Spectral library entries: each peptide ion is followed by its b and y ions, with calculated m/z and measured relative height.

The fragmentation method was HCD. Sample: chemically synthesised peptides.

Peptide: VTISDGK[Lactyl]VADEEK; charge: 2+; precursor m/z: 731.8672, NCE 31
147.113|18 <y1+>
201.123|74 <b2+>
276.155|19 <y2+>
314.207|5 <b3+>
401.239|11 <b4+>
405.198|15 <y3+>
445.727|1 <y7++>
474.238|4 <y8++>
516.266|4 <b5+>
520.225|23 <y4+>
531.751|1 <y9++>
573.288|8 <b6+>
575.267|3 <y10++>
591.262|46 <y5+>
594.293|2 <b11++>
631.809|3 <y11++>
682.333|1 <y12++>
690.330|37 <y6+>
773.404|2 <b7+>
872.472|1 <b8+>
890.447|9 <y7+>
943.509|1 <b9+>
947.468|43 <y8+>
1058.536|1 <b10+>
1062.495|39 <y9+>
1149.527|100 <y10+>
1262.611|33 <y11+>
1363.659|6 <y12+>

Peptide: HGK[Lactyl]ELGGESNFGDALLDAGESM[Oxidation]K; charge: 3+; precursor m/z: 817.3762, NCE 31
147.113|61 <y1+>
195.088|6 <b2+>
284.126|2 <y5++>
294.148|21 <y2+>
381.180|65 <y3+>
395.204|16 <b3+>
440.712|3 <b8++>
484.228|22 <b9++>
510.223|14 <y4+>
524.246|37 <b4+>
567.244|33 <y5+>
583.274|5 <y11++>
614.783|77 <b11++>
637.330|34 <b5+>
638.281|100 <y6+>
643.294|6 <b12++>
694.352|50 <b6+>
700.807|12 <b13++>
736.326|25 <b14++>
753.308|88 <y7+>
792.868|8 <b15++>
866.392|56 <y8+>
880.416|48 <b8+>
942.442|1 <b18++>
967.448|13 <b9+>
979.477|48 <y9+>
1050.514|11 <y10+>
1081.491|57 <b10+>
1165.541|13 <y11+>
1222.562|58 <y12+>
1228.559|22 <b11+>
1285.581|3 <b12+>
1471.645|33 <b14+>
1584.729|3 <b15+>
1697.813|2 <b16+>

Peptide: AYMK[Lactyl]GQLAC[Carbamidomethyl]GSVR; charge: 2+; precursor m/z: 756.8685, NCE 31
175.119|45 <y1+>
235.108|100 <b2+>
274.187|8 <y2+>
361.219|5 <y3+>
366.148|12 <b3+>
418.241|19 <y4+>
548.252|2 <b9++>
566.264|10 <b4+>
578.271|2 <y5+>
669.813|3 <b12++>
751.344|17 <b6+>
762.393|2 <y7+>
864.428|5 <b7+>
935.466|2 <b8+>
947.473|30 <y9+>
1095.496|5 <b9+>
1338.618|1 <b12+>

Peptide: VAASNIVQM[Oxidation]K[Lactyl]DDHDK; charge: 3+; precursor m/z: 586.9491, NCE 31
147.113|23 <y1+>
171.113|100 <b2+>
200.103|3 <y3++>
242.150|11 <b3+>
257.616|1 <y4++>
262.140|12 <y2+>
329.182|3 <b4+>
399.199|14 <y3+>
415.188|1 <y6++>
443.225|9 <b5+>
488.706|2 <y7++>
514.226|12 <y4+>
552.735|4 <y8++>
556.309|6 <b6+>
602.269|17 <y9++>
623.311|1 <b11++>
629.253|9 <y5+>
655.377|1 <b7+>
658.811|6 <y10++>
715.833|8 <y11++>
759.349|20 <y12++>
794.867|22 <y13++>
829.369|16 <y6+>
830.386|25 <y14++>
930.471|1 <b9+>
976.404|15 <y7+>
1104.463|25 <y8+>
1203.531|25 <y9+>
1245.614|1 <b11+>
1316.615|2 <y10+>
1360.641|1 <b12+>
1517.690|1 <y12+>
1588.727|1 <y13+>

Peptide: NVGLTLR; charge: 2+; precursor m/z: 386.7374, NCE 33
175.119|33 <y1+>
214.119|10 <b2+>
271.140|2 <b3+>
288.203|12 <y2+>
389.251|15 <y3+>
502.335|9 <y4+>
559.356|100 <y5+>
658.425|4 <y6+>

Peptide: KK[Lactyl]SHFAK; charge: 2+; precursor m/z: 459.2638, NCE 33
147.113|61 <y1+>
218.150|19 <y2+>
365.218|100 <y3+>
502.277|84 <y4+>